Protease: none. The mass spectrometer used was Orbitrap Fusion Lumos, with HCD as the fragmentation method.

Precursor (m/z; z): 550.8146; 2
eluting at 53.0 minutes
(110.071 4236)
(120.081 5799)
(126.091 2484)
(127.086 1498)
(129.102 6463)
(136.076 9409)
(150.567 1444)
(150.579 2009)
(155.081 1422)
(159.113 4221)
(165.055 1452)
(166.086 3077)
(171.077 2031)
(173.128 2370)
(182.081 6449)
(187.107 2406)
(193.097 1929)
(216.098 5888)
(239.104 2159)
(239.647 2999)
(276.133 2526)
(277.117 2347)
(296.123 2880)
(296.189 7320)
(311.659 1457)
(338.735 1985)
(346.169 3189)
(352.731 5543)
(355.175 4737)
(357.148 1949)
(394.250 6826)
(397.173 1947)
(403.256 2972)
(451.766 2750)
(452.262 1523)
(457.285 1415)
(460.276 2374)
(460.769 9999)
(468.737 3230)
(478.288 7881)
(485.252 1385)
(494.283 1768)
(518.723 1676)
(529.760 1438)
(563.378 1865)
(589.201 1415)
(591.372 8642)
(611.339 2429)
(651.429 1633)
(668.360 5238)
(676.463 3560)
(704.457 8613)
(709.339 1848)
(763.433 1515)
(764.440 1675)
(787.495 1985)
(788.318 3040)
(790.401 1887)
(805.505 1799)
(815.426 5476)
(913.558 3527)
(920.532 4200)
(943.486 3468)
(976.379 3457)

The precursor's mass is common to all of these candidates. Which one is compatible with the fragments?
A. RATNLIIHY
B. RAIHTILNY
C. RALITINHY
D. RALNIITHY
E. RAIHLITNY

Answer: E
Compare the matched b and y ions: 2 for A, 7 for B, 2 for C, 2 for D and 12 for E.

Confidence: high
Peak identities: 110.071 [H immonium], 136.076 [Y immonium], 182.081 [y1], 239.647 [b4^2+], 296.123 [y2], 296.189 [b5^2+], 352.731 [b6^2+], 394.250 [b7-18^2+], 397.173 [y3], 403.256 [b7^2+], 451.766 [b8-17^2+], 460.276 [b8^2+], 478.288 [b4], 563.378 [a5], 591.372 [b5], 676.463 [a6], 704.457 [b6], 787.495 [b7-18], 805.505 [b7]